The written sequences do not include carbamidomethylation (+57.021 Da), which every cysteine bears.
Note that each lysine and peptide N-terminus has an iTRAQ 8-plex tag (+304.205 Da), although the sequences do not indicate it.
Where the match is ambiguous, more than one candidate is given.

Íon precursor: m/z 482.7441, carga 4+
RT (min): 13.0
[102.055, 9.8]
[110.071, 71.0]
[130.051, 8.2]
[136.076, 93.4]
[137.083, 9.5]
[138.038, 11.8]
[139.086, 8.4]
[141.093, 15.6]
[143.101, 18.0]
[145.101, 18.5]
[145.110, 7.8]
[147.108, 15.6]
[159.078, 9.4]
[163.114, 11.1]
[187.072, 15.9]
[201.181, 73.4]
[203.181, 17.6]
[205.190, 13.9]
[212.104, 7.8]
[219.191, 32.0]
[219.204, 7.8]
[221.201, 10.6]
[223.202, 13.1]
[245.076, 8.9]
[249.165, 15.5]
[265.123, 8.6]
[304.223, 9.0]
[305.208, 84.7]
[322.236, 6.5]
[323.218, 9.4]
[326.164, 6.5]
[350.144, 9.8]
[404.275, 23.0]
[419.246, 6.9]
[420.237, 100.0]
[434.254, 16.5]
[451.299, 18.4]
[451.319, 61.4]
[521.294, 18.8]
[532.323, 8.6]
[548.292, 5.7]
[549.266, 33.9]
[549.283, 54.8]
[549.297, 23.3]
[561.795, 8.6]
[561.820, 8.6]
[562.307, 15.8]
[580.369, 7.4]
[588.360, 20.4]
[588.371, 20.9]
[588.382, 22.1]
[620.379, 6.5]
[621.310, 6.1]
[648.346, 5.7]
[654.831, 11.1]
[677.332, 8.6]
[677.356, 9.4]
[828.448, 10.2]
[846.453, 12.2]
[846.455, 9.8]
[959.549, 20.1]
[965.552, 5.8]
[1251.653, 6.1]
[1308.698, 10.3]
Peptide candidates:
1) DEAGEYLEEHK (0.99)
Modified residues: only the fixed ones
Calculated mass: 1926.9784 Da
Precursor error: -16.1 ppm
Matched intensity: 40%
Cleavages seen: 8 of 10
Neutral mass: 1926.947 Da
Explained peaks:
[102.055, 9.8] (immonium E)
[110.071, 71.0] (immonium H)
[130.051, 8.2] (?)
[136.076, 93.4] (immonium Y)
[137.083, 9.5] (?)
[138.038, 11.8] (?)
[139.086, 8.4] (?)
[141.093, 15.6] (?)
[143.101, 18.0] (?)
[145.101, 18.5] (?)
[145.110, 7.8] (?)
[147.108, 15.6] (?)
[159.078, 9.4] (?)
[163.114, 11.1] (?)
[187.072, 15.9] (?)
[201.181, 73.4] (?)
[203.181, 17.6] (?)
[205.190, 13.9] (?)
[212.104, 7.8] (?)
[219.191, 32.0] (?)
[219.204, 7.8] (?)
[221.201, 10.6] (?)
[223.202, 13.1] (?)
[245.076, 8.9] (?)
[249.165, 15.5] (?)
[265.123, 8.6] (?)
[304.223, 9.0] (?)
[305.208, 84.7] (?)
[322.236, 6.5] (?)
[323.218, 9.4] (?)
[326.164, 6.5] (?)
[350.144, 9.8] (?)
[404.275, 23.0] (?)
[419.246, 6.9] (?)
[420.237, 100.0] (b1)
[434.254, 16.5] (?)
[451.299, 18.4] (?)
[451.319, 61.4] (y1)
[521.294, 18.8] (a2)
[532.323, 8.6] (?)
[548.292, 5.7] (?)
[549.266, 33.9] (?)
[549.283, 54.8] (b2)
[549.297, 23.3] (?)
[561.795, 8.6] (?)
[561.820, 8.6] (?)
[562.307, 15.8] (?)
[580.369, 7.4] (?)
[588.360, 20.4] (?)
[588.371, 20.9] (?)
[588.382, 22.1] (y2)
[620.379, 6.5] (?)
[621.310, 6.1] (?)
[648.346, 5.7] (?)
[654.831, 11.1] (y8(2+))
[677.332, 8.6] (b4)
[677.356, 9.4] (?)
[828.448, 10.2] (y4-H2O)
[846.453, 12.2] (?)
[846.455, 9.8] (y4)
[959.549, 20.1] (y5)
[965.552, 5.8] (?)
[1251.653, 6.1] (y7)
[1308.698, 10.3] (y8)

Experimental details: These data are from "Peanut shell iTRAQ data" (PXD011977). The sample comes from Arachis hypogaea. Conditions of this sample: run type: fraction series; material: shell; extract: high-pH reversed-phase peptide fraction; itraq channels: mixed treatment conditions. The protease here was trypsin. Instrument | TripleTOF 5600.